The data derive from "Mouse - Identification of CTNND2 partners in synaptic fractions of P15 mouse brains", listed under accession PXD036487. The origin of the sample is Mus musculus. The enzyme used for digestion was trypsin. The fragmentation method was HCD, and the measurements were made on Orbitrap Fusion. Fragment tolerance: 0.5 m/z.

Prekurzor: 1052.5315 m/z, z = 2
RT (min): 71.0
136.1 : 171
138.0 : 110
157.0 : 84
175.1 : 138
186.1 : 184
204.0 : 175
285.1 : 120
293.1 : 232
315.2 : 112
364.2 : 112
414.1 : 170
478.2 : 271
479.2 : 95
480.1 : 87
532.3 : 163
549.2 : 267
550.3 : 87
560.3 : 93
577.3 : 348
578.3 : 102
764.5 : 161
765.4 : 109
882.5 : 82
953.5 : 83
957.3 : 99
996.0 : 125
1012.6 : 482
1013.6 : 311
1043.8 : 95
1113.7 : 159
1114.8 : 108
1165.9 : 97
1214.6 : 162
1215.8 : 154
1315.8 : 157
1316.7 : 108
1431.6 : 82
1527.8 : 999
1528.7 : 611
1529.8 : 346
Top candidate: YEANVPDTTTPGTELLQVR (confidence 0.99)
Modifications: none | Bonds covered: 9 of 18 | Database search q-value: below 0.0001 | Source protein: Protocadherin Fat 2 (Fat2, Q5F226) | Organism: Mus musculus | Observed mass: 2103.048 Da
Peak annotations: 175.1 y1, 1012.6 y9, 1113.7 y10, 1214.6 y11, 1315.8 y12, 1527.8 y14, 764.5 y14^2, 293.1 b2, 364.2 b3, 478.2 b4, 577.3 b5, 560.3 b5-NH3, 549.2 a5, 1043.8 parent-H2O^2, 479.2 b4 13C, 578.3 b5 13C, 1013.6 y9 13C, 1114.8 y10 13C, 1215.8 y11 13C, 1316.7 y12 13C, 1528.7 y14 13C